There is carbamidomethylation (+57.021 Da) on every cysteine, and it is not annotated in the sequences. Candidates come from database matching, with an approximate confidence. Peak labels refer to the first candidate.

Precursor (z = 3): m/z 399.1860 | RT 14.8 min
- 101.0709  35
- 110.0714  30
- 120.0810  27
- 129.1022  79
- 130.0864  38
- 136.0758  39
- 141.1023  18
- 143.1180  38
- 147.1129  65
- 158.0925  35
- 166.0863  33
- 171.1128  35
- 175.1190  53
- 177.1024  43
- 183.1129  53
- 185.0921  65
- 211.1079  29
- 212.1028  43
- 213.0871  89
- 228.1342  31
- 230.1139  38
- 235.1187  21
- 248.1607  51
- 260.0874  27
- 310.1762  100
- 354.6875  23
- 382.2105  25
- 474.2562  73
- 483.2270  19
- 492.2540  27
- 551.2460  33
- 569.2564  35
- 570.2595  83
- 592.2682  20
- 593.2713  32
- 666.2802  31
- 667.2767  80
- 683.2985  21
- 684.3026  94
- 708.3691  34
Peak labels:
mz,ion
147.1129,y1 +K
248.1607,y2 +T
474.2562,y4 +PE
708.3691,y6 +PH
354.6875,y6++
213.0871,b2 +DP
129.1022,y1-H2O
130.0864,y1-NH3
483.2270,y9-H2O++
185.0921,a2
110.0714,immonium H
Suggested sequence: DPAGM(ox)PHPETK (secure)
Modifications: oxidation on M5; Share of listed intensity explained: 32%; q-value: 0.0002; Order taken from the database: D1-P2, A3-M5, P6-H7, P8-E9

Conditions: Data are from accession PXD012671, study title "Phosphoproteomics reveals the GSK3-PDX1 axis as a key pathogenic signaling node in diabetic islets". The study's record names Homo sapiens and Mus musculus. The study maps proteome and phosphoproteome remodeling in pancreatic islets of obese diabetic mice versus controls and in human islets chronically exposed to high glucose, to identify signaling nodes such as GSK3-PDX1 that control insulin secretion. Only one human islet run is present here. Enzyme: trypsin. The instrument in this experiment was Q Exactive; ions were fragmented by HCD.